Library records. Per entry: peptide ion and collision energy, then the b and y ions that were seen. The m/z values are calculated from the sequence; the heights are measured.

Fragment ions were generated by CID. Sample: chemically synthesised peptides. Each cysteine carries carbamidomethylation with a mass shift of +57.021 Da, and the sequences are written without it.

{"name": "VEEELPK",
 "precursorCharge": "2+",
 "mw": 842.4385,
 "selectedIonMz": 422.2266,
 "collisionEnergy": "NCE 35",
 "mz_values": [229.118, 244.166, 357.250, 358.161, 372.692, 486.292, 487.203, 600.288, 615.335, 697.340, 744.377],
 "intensity_values": [350, 90, 40, 30, 10, 70, 30, 50, 999, 10, 230],
 "assignment": ["b2", "y2", "y3", "b3", "y6^2", "y4", "b4", "b5", "y5", "b6", "y6"]}

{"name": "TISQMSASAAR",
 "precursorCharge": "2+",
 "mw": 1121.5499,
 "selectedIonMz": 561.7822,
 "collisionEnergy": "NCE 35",
 "mz_values": [175.119, 215.139, 246.156, 302.171, 317.193, 347.171, 404.225, 411.200, 430.230, 454.716, 475.262, 511.258, 648.302, 693.335, 719.339, 806.371, 821.393, 877.408, 908.425, 948.445],
 "intensity_values": [20, 160, 40, 30, 70, 20, 140, 10, 50, 290, 130, 20, 30, 290, 40, 20, 80, 20, 999, 20],
 "assignment": ["y1", "b2", "y2", "b3", "y3", "y7^2", "y4", "y8^2", "b4", "y9^2", "y5", "y10^2", "b6", "y7", "b7", "b8", "y8", "b9", "y9", "b10"]}

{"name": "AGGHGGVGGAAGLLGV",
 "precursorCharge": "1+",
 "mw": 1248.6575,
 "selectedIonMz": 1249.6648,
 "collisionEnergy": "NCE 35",
 "mz_values": [437.189, 536.258, 593.279, 650.300, 714.414, 721.338, 792.375, 813.483, 849.396, 870.504, 927.526, 962.480, 1064.585, 1075.564, 1121.606, 1132.586, 1178.628],
 "intensity_values": [20, 90, 30, 40, 20, 160, 230, 20, 120, 40, 90, 529, 80, 999, 120, 320, 20],
 "assignment": ["b6", "b7", "b8", "b9", "y9", "b10", "b11", "y10", "b12", "y11", "y12", "b13", "y13", "b14", "y14", "b15", "y15"]}

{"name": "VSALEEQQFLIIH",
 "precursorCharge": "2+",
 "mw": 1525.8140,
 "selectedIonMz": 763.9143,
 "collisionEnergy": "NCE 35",
 "mz_values": [258.145, 269.161, 371.229, 382.245, 385.732, 495.329, 500.271, 514.282, 578.803, 629.314, 635.346, 642.397, 670.864, 714.380, 757.373, 770.456, 885.431, 898.515, 1027.557, 1032.500, 1145.584, 1156.600, 1258.668, 1269.684, 1371.752, 1427.753],
 "intensity_values": [59, 153, 118, 752, 35, 482, 212, 94, 118, 282, 294, 646, 317, 505, 12, 82, 470, 388, 658, 329, 999, 681, 223, 129, 188, 24],
 "assignment": ["b3", "y2", "b4", "y3", "y6^2", "y4", "b5", "y8^2", "y9^2", "b6", "y10^2", "y5", "y11^2", "y12^2", "b7", "y6", "b8", "y7", "y8", "b9", "b10", "y9", "b11", "y10", "b12", "y12"]}

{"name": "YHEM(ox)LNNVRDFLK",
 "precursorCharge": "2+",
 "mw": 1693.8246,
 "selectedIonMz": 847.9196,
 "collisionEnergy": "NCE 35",
 "mz_values": [260.197, 301.130, 402.671, 407.265, 430.172, 459.692, 522.292, 559.819, 577.208, 587.277, 633.337, 644.791, 678.393, 690.292, 697.858, 718.325, 766.388, 774.867, 777.462, 804.334, 891.505, 1005.548, 1017.446, 1118.632, 1265.667, 1288.574, 1394.710, 1435.642, 1548.726],
 "intensity_values": [83, 500, 83, 250, 291, 42, 83, 83, 333, 125, 166, 250, 375, 166, 375, 666, 375, 916, 250, 999, 166, 166, 166, 166, 208, 333, 291, 125, 83],
 "assignment": ["y2", "b2", "b6^2", "y3", "b3", "b7^2", "y4", "y9^2", "b4", "b9^2", "y10^2", "b10^2", "y5", "b5", "y11^2", "b11^2", "y12^2", "b12^2", "y6", "b6", "y7", "y8", "b8", "y9", "y10", "b10", "y11", "b11", "b12"]}

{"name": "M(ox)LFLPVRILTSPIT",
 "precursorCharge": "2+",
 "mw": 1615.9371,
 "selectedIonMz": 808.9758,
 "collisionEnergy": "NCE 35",
 "mz_values": [330.202, 408.195, 417.234, 518.282, 521.279, 548.840, 600.862, 605.382, 618.332, 631.366, 644.378, 678.916, 692.905, 717.400, 735.458, 744.450, 749.447, 900.551, 986.586, 1096.672, 1099.670, 1200.717, 1209.757, 1287.749, 1356.825, 1384.802],
 "intensity_values": [320, 30, 50, 30, 20, 10, 10, 10, 20, 30, 110, 50, 190, 20, 150, 20, 549, 20, 20, 80, 80, 90, 20, 999, 10, 10],
 "assignment": ["y3", "b3", "y4", "y5", "b4", "y10^2", "b10^2", "y11^2", "b5", "y6", "b11^2", "y12^2", "b12^2", "b6", "y13^2", "y7", "b13^2", "y8", "b8", "y10", "b9", "b10", "y11", "b11", "y12", "b12"]}

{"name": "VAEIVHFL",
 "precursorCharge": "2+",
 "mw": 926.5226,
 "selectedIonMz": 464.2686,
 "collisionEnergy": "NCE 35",
 "mz_values": [171.113, 279.170, 300.155, 314.694, 379.216, 398.721, 413.239, 414.734, 416.229, 512.308, 515.298, 628.382, 649.367, 757.424, 796.435, 828.461],
 "intensity_values": [350, 60, 210, 10, 80, 70, 190, 70, 190, 80, 390, 360, 70, 999, 50, 160],
 "assignment": ["b2", "y2", "b3", "y5^2", "y6^2", "b7^2", "b4", "y7^2", "y3", "b5", "y4", "y5", "b6", "y6", "b7", "y7"]}

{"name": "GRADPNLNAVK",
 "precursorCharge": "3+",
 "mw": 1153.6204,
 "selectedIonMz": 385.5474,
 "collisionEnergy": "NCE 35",
 "mz_values": [147.113, 200.601, 214.130, 216.134, 246.181, 249.127, 272.676, 285.167, 306.148, 317.218, 329.698, 362.690, 378.224, 400.194, 419.712, 431.261, 455.230, 471.256, 497.247, 504.765, 544.345, 611.290, 658.388],
 "intensity_values": [320, 50, 10, 20, 110, 70, 130, 10, 529, 410, 20, 659, 999, 649, 90, 749, 150, 20, 60, 200, 430, 150, 20],
 "assignment": ["y1", "b4^2", "b2", "y4^2", "y2", "b5^2", "y5^2", "b3", "b6^2", "y3", "y6^2", "b7^2", "y7^2", "b4", "b8^2", "y4", "b9^2", "y9^2", "b5", "b10^2", "y5", "b6", "y6"]}

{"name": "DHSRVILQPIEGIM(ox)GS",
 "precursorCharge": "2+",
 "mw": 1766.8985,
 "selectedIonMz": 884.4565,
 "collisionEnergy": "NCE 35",
 "mz_values": [310.107, 423.191, 480.212, 496.226, 595.295, 609.255, 673.365, 708.379, 722.339, 729.907, 803.424, 819.392, 821.463, 826.943, 831.935, 947.450, 949.521, 1046.574, 1060.534, 1159.658, 1173.618, 1288.701, 1345.722, 1458.806, 1515.820],
 "intensity_values": [30, 10, 30, 20, 40, 70, 40, 150, 20, 30, 170, 799, 270, 100, 130, 130, 999, 20, 90, 150, 30, 120, 10, 60, 20],
 "assignment": ["y3", "y4", "y5", "b4", "b5", "y6", "b12^2", "b6", "y7", "b13^2", "b14^2", "y8", "b7", "y15^2", "b15^2", "y9", "b8", "b9", "y10", "b10", "y11", "b11", "b12", "b13", "y14"]}

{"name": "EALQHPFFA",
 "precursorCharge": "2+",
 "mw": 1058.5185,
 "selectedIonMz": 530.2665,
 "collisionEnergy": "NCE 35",
 "mz_values": [201.087, 237.123, 314.171, 338.674, 373.685, 384.192, 412.208, 430.227, 442.230, 481.245, 485.743, 579.289, 618.303, 676.341, 746.362, 823.410, 859.446, 930.483],
 "intensity_values": [105, 430, 46, 12, 35, 35, 23, 314, 58, 372, 999, 151, 302, 23, 209, 116, 128, 12],
 "assignment": ["b2", "y2", "b3", "b6^2", "y6^2", "y3", "b7^2", "y7^2", "b4", "y4", "b8^2", "b5", "y5", "b6", "y6", "b7", "y7", "y8"]}

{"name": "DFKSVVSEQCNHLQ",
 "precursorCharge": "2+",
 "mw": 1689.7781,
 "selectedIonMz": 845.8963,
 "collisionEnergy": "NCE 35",
 "mz_values": [260.160, 391.198, 397.219, 478.230, 511.262, 577.298, 650.801, 671.293, 676.366, 714.849, 716.320, 763.398, 772.862, 788.383, 799.352, 892.441, 928.394, 1015.426, 1020.500, 1114.495, 1180.530, 1213.563, 1294.573, 1300.595, 1431.632, 1544.716],
 "intensity_values": [10, 40, 40, 60, 30, 160, 20, 150, 320, 360, 220, 120, 470, 999, 150, 90, 140, 909, 60, 589, 30, 170, 50, 360, 40, 20],
 "assignment": ["y2", "b3", "y3", "b4", "y4", "b5", "y11^2", "y5", "b6", "y12^2", "b12^2", "b7", "b13^2", "y13^2", "y6", "b8", "y7", "y8", "b9", "y9", "b10", "y10", "b11", "y11", "b12", "b13"]}

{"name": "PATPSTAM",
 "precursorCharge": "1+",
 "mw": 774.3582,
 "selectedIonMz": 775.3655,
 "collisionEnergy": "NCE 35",
 "mz_values": [270.145, 322.143, 454.230, 506.228, 555.277, 607.276, 626.314, 678.313],
 "intensity_values": [30, 50, 130, 999, 100, 270, 340, 10],
 "assignment": ["b3", "y3", "b5", "y5", "b6", "y6", "b7", "y7"]}

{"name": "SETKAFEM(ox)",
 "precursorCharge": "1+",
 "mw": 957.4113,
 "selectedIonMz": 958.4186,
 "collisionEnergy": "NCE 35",
 "mz_values": [295.096, 318.130, 442.164, 446.225, 513.201, 517.262, 641.296, 664.330, 742.344, 793.373],
 "intensity_values": [10, 30, 40, 110, 110, 430, 180, 629, 629, 999],
 "assignment": ["y2", "b3", "y3", "b4", "y4", "b5", "y5", "b6", "y6", "b7"]}

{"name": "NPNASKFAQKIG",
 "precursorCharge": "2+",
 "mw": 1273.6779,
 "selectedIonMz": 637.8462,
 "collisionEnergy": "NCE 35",
 "mz_values": [212.103, 317.218, 326.146, 332.195, 380.193, 396.242, 397.183, 415.711, 445.277, 475.277, 479.741, 484.215, 516.314, 532.298, 543.788, 580.825, 600.330, 612.310, 663.382, 759.378, 791.477, 830.416, 878.509, 949.547, 958.474, 1063.589, 1086.569],
 "intensity_values": [50, 80, 50, 20, 60, 20, 90, 10, 40, 50, 20, 60, 50, 260, 689, 539, 999, 120, 90, 60, 70, 100, 190, 160, 210, 50, 50],
 "assignment": ["b2", "y3", "b3", "y6^2", "b7^2", "y7^2", "b4", "b8^2", "y4", "y9^2", "b9^2", "b5", "y5", "y10^2", "b10^2", "y11^2", "b11^2", "b6", "y6", "b7", "y7", "b8", "y8", "y9", "b9", "y10", "b10"]}